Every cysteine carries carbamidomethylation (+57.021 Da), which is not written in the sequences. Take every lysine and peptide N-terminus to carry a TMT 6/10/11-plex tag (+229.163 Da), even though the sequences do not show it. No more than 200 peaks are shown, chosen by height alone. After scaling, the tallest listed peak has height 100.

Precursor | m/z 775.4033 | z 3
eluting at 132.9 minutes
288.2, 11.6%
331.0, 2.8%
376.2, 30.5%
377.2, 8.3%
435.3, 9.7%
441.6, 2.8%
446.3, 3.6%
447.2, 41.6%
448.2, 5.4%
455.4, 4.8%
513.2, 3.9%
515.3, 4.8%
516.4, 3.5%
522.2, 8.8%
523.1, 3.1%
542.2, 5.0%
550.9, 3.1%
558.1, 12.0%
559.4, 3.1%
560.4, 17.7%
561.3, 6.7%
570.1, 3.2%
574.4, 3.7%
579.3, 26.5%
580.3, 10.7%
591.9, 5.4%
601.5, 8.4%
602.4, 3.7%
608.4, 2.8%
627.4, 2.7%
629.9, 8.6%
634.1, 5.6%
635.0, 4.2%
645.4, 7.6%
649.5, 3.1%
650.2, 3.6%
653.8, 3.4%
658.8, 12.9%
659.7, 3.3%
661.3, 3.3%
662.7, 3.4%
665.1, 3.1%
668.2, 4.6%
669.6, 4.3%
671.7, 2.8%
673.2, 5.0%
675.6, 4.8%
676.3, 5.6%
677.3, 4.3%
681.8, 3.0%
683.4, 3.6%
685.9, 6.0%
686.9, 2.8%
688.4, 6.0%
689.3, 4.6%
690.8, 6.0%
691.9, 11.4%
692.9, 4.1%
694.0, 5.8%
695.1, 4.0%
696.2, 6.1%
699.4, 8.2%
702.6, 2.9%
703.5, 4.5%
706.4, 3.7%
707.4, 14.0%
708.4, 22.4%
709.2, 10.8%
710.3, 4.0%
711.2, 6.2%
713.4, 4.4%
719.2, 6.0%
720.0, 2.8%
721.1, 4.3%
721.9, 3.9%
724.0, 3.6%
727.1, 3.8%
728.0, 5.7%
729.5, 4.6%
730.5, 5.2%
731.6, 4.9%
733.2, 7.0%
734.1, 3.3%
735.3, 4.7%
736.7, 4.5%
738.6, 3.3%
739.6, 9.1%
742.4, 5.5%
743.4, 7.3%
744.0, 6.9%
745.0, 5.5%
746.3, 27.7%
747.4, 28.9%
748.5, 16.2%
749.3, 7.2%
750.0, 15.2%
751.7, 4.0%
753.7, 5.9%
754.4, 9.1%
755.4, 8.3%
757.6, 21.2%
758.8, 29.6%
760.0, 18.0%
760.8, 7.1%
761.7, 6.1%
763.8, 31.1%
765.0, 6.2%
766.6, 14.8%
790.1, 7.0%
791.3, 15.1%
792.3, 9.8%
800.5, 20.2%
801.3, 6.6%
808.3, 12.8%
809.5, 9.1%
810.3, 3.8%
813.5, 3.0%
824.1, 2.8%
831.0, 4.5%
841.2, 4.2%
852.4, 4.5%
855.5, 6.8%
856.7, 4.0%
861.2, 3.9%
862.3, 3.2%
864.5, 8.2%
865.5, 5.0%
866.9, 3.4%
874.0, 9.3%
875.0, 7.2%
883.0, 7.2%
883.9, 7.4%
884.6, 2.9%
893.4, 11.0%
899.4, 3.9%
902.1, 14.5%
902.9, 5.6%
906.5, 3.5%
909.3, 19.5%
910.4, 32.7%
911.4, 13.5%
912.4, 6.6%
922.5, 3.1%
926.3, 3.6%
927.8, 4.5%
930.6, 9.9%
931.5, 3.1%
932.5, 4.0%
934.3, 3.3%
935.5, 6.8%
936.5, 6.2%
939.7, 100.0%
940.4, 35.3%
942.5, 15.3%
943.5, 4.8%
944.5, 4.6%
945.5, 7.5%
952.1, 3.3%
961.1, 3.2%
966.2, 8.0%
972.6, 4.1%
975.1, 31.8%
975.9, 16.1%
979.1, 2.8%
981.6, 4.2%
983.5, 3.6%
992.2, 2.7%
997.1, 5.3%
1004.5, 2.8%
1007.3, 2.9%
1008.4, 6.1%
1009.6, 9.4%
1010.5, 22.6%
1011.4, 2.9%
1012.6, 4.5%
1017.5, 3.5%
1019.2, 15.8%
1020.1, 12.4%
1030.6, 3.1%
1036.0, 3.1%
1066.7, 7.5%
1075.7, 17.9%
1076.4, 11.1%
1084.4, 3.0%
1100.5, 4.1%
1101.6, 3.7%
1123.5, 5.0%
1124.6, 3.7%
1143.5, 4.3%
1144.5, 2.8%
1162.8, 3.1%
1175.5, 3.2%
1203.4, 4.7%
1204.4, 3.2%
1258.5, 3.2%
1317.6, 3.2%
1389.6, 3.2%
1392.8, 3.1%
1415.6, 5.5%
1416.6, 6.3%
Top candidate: ASGISTPVSNDMCSQLAK
ID confidence: 99%
Modifications: only the fixed ones
Molecular formula: C91[13C]8H168N24[15N]2O33S2
Precursor mass error: -1.6 ppm
Source protein: ADAMTS-like protein 1 (Adamtsl1, Q8BLI0)
Observed mass: 2323.188 Da
Order not fixed by the main ion series: A1-G3, I4-S5, P7-V8, S9-N10, C13-S14
Matched peaks:
m/z 376.2: y1
m/z 377.2: y1 isotope
m/z 447.2: y2
m/z 448.2: y2 isotope
m/z 560.4: y3
m/z 561.3: y3 isotope
m/z 629.9: b11(2+)
m/z 645.4: b5
m/z 688.4: y4
m/z 691.9: y10(2+)
m/z 746.3: b6
m/z 874.0: b15-18(2+)
m/z 930.6: b16-18(2+)
m/z 935.5: y6
m/z 939.7: b16(2+)
m/z 940.4: y15(2+)
m/z 942.5: b8
m/z 943.5: b8 isotope
m/z 975.1: b17(2+)
m/z 1143.5: b10
m/z 1144.5: b10 isotope
m/z 1258.5: b11
m/z 1389.6: b12

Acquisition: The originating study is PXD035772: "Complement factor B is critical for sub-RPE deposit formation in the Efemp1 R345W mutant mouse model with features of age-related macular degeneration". Sampled organism(s): Mus musculus. enzyme=trypsin. Instrument: Orbitrap Fusion Lumos, CID. MS2 resolution: low (0.5 m/z tolerance).